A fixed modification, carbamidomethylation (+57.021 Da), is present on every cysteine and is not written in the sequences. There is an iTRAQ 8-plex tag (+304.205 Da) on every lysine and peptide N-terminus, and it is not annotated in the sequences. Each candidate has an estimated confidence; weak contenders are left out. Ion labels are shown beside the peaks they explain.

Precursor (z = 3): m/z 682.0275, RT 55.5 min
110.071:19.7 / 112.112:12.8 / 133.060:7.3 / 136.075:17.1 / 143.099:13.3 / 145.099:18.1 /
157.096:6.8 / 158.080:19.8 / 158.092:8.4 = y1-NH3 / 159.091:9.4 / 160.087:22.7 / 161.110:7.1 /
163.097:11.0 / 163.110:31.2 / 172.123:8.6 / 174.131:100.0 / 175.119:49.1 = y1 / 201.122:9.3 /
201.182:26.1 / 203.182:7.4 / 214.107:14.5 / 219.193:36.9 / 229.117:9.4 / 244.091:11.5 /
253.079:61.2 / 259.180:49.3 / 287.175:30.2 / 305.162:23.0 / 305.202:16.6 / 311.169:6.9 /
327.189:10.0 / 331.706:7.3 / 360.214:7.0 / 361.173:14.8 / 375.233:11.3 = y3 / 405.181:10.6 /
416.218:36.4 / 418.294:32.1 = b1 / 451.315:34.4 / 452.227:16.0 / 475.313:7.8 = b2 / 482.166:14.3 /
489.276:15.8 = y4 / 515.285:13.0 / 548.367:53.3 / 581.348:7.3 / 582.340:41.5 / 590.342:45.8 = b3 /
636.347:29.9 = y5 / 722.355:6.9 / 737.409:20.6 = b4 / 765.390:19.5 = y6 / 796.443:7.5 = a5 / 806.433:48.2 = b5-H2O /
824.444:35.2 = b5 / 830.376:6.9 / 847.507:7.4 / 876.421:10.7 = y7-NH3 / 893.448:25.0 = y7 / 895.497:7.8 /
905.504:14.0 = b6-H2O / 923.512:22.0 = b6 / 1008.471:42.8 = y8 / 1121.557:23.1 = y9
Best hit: LGDFSVIDQEFNSIR
Assignment confidence: 99%
Not ruled out: nothing close
PTMs: only the fixed ones | Precursor error: +1.3 ppm | Explained intensity: 34% | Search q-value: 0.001 | Precursor neutral mass: 2043.061 Da | Residues whose order the peaks leave open: S13-I14

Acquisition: Organism: Penaeus vannamei. Experimental condition: material: hepatopancreas; treatment: white spot syndrome virus infection; time: 12 h post infection. The protease here was trypsin. The data come from Q Exactive HF.